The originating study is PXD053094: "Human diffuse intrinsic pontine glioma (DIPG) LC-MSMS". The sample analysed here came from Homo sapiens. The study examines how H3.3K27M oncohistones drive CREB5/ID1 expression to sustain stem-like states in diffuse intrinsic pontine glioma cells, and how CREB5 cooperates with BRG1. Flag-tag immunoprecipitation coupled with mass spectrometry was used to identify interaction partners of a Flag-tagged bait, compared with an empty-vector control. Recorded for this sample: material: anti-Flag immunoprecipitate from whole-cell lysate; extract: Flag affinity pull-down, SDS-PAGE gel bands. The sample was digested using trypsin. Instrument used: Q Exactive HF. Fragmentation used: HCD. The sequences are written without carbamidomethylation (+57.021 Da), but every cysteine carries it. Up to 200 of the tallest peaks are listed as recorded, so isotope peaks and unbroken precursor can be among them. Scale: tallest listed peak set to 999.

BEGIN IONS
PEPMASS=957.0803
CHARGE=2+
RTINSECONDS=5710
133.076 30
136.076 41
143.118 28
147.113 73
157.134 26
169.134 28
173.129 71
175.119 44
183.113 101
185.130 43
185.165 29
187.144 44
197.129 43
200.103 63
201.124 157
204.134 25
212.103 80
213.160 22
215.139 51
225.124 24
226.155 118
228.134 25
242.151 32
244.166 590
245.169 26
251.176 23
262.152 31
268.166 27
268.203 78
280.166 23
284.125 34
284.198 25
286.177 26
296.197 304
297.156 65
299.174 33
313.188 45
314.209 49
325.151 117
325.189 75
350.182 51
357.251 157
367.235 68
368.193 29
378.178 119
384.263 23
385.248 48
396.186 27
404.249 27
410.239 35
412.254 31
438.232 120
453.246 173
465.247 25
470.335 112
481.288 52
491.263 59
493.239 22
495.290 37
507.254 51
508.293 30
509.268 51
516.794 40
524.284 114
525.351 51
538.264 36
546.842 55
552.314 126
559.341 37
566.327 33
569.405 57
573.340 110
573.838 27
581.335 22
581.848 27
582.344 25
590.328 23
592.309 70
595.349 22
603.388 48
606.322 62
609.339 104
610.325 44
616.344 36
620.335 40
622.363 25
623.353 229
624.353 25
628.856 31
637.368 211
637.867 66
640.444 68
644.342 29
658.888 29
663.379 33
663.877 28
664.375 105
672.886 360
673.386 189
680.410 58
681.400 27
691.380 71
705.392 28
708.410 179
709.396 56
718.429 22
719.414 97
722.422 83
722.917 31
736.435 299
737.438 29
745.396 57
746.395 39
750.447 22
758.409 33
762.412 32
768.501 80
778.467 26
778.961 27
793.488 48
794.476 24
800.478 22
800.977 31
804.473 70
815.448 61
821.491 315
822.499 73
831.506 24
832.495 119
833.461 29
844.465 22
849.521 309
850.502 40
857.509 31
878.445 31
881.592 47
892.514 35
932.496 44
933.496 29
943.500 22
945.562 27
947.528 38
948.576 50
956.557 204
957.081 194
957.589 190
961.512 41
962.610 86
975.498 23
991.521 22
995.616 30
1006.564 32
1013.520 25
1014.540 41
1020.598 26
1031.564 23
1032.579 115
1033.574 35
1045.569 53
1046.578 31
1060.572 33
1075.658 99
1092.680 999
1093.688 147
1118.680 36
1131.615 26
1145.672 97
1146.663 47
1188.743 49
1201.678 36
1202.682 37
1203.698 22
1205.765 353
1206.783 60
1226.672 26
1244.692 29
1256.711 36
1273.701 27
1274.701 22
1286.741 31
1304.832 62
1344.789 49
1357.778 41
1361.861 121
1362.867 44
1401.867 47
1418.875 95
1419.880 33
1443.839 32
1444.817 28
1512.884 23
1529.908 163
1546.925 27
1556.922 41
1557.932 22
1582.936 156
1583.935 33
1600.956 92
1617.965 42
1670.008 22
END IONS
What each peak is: no ion series assigned
Best hit: no peptide assigned
Observed mass: 1912.146 Da